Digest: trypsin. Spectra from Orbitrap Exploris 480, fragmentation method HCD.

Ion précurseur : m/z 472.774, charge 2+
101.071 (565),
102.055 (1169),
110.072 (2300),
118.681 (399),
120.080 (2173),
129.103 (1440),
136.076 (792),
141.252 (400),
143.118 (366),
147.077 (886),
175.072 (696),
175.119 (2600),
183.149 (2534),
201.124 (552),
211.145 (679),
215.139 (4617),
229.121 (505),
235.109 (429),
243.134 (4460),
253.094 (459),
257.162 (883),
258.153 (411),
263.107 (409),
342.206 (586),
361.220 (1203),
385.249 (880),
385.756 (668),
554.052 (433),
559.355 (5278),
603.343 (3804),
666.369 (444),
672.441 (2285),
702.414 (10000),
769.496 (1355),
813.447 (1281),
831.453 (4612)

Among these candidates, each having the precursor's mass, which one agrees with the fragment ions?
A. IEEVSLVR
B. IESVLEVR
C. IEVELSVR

C, IEVELSVR. Matched b and y ions: 4 for A, 4 for B and 7 for C.

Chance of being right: 99%
Peak annotations: 102.055 -> E immonium; 175.119 -> y1+; 201.124 -> internal LS; 215.139 -> a2+; 243.134 -> b2+; 257.162 -> y2-NH3+; 342.206 -> b3+; 361.220 -> y3+; 603.343 -> y5+; 702.414 -> y6+; 813.447 -> y7-H2O+; 831.453 -> y7+